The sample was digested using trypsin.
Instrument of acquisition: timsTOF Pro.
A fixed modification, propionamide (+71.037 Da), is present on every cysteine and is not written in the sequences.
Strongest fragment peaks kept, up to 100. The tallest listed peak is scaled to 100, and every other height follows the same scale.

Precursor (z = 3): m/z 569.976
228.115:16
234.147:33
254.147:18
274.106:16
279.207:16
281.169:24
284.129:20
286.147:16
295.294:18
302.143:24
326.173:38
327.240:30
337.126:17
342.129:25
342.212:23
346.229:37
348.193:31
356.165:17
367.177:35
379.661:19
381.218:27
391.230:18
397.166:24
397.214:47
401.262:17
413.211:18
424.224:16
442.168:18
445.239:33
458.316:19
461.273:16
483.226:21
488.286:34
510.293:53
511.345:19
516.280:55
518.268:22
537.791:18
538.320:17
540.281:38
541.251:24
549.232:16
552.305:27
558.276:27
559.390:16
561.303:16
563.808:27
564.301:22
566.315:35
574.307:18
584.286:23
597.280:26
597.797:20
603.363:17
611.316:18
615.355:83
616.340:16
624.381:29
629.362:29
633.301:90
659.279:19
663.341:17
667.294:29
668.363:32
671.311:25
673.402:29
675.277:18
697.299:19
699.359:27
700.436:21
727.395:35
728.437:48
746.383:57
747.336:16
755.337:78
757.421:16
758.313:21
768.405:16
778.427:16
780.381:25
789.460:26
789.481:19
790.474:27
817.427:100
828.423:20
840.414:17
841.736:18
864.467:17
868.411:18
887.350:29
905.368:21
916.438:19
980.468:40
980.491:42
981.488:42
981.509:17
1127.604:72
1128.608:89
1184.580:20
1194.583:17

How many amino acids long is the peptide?
15 residues long.

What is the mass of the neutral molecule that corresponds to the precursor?
1706.906 Da, found by subtracting 1.00728 from the m/z and multiplying the difference by 3.

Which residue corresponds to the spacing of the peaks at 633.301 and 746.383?
The gap amounts to 113.082; the matching residue is leucine or isoleucine (L/I) at residue mass 113.084.

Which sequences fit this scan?
LPYLAAVYALDHFSK
Confidence in the match: 0.99
Alternatives: none found

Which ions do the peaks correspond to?
y2 234.147, y3 381.218, y4 518.268, y5 633.301, y6 746.383, y7 817.427, y8 980.491, y9++ 540.281, y11++ 611.316, b6 629.362, b7 728.437, precursor-NH3+++ 564.301, y8 iso1 981.488